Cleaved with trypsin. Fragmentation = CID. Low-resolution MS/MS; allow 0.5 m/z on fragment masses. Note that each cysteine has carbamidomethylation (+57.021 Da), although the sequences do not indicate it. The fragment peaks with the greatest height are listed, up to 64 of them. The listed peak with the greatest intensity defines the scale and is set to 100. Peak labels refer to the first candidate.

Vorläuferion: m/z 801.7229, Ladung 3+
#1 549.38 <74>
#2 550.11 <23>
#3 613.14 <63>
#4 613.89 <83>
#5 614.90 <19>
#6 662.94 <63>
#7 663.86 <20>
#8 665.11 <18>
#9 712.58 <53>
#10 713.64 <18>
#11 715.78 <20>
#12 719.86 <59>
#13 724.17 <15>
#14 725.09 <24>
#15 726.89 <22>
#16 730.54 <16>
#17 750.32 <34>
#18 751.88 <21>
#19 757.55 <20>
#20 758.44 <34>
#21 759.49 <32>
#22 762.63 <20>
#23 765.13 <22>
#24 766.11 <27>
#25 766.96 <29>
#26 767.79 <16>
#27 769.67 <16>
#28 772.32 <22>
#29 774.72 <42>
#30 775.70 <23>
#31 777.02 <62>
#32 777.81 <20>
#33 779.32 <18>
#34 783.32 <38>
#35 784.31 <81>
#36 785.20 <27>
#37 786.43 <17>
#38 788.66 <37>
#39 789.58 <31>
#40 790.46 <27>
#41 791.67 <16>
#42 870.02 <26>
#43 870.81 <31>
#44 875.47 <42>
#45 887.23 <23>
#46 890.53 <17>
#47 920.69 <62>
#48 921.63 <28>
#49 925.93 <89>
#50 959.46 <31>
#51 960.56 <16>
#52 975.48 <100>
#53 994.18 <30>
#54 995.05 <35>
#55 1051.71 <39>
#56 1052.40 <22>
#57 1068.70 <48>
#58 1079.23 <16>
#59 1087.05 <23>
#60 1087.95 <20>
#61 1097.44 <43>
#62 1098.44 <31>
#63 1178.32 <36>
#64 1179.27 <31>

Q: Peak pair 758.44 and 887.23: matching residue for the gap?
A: That is a gap of 128.79, so it matches glutamate (E) (residue mass 129.04).

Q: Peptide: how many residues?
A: Number of residues: 20.

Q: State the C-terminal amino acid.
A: Alanine (A)

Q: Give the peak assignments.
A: 613.14 = y10++; 662.94 = y11++; 665.11 = b6; 712.58 = y12++; 758.44 = y6; 777.02 = y13++; 870.02 = y14++; 887.23 = y7; 920.69 = y15++; 994.18 = y16++; 1051.71 = y17++; 1079.23 = b9; 1087.05 = y18++; 1097.44 = y9; 1098.44 = y9 13C; 1178.32 = b10; 1179.27 = b10 13C

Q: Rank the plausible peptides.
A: DDADFTWEVVKPLEWEKPQA (99%)

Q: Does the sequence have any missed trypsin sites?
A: Missed cleavages: none.